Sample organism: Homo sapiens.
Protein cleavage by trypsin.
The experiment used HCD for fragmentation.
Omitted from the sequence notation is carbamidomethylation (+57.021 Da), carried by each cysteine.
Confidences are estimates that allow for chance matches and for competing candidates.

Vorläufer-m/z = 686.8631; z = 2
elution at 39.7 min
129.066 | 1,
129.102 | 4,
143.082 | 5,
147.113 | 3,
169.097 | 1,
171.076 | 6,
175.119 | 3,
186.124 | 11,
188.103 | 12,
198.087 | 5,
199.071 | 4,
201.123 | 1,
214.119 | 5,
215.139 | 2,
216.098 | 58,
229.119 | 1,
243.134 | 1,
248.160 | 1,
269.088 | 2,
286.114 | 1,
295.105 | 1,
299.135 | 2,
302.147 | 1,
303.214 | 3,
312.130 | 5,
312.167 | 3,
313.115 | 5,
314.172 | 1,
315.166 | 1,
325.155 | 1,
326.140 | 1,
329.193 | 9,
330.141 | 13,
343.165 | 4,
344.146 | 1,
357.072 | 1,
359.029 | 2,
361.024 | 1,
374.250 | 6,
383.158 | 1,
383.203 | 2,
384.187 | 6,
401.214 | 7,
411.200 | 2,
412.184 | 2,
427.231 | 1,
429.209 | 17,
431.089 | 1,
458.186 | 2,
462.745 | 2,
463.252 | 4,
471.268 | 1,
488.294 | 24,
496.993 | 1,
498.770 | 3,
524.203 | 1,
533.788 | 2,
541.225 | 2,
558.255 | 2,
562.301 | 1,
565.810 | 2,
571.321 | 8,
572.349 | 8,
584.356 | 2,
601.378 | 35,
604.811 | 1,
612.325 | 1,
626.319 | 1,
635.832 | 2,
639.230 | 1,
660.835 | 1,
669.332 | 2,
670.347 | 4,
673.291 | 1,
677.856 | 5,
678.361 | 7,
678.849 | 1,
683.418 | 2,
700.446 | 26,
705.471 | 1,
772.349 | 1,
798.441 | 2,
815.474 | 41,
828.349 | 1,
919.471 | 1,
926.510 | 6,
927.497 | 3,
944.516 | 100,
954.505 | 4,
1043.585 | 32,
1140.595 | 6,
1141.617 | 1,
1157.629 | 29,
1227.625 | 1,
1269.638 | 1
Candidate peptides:
- NTNVEDVLNARK 99%
Modifications: none
Chemical formula: C56H97N19O21
Monoisotopic mass: 1371.7106 Da
Matched intensity: 81%
Bond coverage: 10 of 11
Species: Homo sapiens
Precursor neutral mass: 1371.712 Da
Fragment ions:
129.102: y1-H2O
147.113: y1
186.124: NV-CO internal
188.103: a2
198.087: b2-H2O
199.071: b2-NH3
201.123: VE-CO internal
214.119: NV internal
216.098: b2
229.119: VE internal
302.147: a3
303.214: y2
312.130: b3-H2O
313.115: b3-NH3
315.166: TNV internal
330.141: b3
344.146: VED internal
374.250: y3
401.214: a4
411.200: b4-H2O
412.184: b4-NH3
429.209: b4
458.186: NVED internal
471.268: y4-NH3
488.294: y4
541.225: b5-NH3
558.255: b5
584.356: y5-NH3
601.378: y5
604.811: b11-H2O 2+
677.856: precursor-H2O 2+
678.361: precursor-H2O 2+ M+1
683.418: y6-NH3
700.446: y6
772.349: b7
798.441: y7-NH3
815.474: y7
926.510: y8-H2O
927.497: y8-NH3
944.516: y8
1043.585: y9
1140.595: y10-NH3
1157.629: y10